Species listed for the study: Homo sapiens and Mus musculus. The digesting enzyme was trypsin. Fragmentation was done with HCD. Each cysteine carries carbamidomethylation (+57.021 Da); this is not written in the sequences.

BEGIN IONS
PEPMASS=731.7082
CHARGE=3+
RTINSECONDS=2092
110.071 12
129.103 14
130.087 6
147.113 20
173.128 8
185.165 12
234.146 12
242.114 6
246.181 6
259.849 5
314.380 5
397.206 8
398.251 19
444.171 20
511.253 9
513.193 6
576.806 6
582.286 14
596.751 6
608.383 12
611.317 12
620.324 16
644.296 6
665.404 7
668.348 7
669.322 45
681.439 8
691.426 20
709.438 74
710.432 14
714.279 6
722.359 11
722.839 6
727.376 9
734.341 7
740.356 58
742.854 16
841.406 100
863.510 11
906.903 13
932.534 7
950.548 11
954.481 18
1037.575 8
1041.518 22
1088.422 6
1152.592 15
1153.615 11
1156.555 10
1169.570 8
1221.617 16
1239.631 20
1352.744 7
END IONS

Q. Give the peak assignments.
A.
y1+ +K	147.113
y2+ +S	234.146
y3+ +Y	397.206
y4+ +N	511.253
y5+ +A	582.286
y6+ +S	669.322
y7+ +A	740.356
y8+ +T	841.406
y9+ +L	954.481
y10+ +S	1041.518
y11+ +D	1156.555
y15++	742.854
b3+ +LQR	398.251
b5+ +PL	608.383
b6+ +T	709.438
b8+ +PG	863.510
b9+ +S	950.548
b10+ +S	1037.575
b11+ +D	1152.592
b11++	576.806
b12+ +S	1239.631
b12++	620.324
b14++ +LT	727.376
y1-H2O+	129.103
y1-NH3+	130.087
y7-H2O+	722.359
y15-NH3++	734.341
b6-H2O+	691.426
b9-H2O+	932.534
b12-H2O+	1221.617
b12-H2O++	611.317
b13-NH3++	668.348
a6+	681.439
PGS internal	242.114
PGSSD internal	444.171

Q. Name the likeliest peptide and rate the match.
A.
1) LQRPLTPGSSDSLTASANYSK, probability 99%